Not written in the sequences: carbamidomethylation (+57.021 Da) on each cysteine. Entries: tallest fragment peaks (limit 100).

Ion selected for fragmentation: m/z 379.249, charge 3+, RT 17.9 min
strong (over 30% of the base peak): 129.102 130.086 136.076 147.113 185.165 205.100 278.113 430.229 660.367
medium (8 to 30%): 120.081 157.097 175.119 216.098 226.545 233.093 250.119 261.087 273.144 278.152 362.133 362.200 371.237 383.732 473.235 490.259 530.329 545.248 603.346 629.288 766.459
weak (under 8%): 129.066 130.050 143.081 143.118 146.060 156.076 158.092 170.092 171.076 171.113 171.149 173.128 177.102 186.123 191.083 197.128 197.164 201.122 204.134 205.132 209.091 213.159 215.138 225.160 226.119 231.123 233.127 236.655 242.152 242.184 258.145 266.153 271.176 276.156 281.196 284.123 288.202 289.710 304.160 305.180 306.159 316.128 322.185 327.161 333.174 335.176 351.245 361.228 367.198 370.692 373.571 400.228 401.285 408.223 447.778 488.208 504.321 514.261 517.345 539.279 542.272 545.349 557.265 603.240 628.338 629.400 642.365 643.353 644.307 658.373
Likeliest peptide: KIKHVEIIR
Assignment confidence: very likely
Modifications: none
Chemical formula: C52H94N16O12
Theoretical neutral mass: 1134.7237 Da
Explained intensity: 9%
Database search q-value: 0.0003
Species: Fervidobacterium pennivorans
Neutral mass: 1134.725 Da
Peak annotations: {"y1-NH3+": 158.092, "y1+": 175.119, "b2-NH3+": 225.160, "b2+": 242.184, "y2-NH3+": 271.176, "y2+": 288.202, "prec-NH3+++": 373.571, "y6++": 383.732, "y3+": 401.285, "y7++": 447.778, "y8++": 504.321, "y4+": 530.329, "y5+": 629.400, "y6+": 766.459}

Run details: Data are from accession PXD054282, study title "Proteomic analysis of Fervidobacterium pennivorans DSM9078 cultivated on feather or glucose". The sample was taken from Fervidobacterium pennivorans DSM 9078. Experimental condition: strain: DSM 9078; genome: CP003260. Enzyme used for proteolysis: trypsin. Spectra from Orbitrap Exploris 480.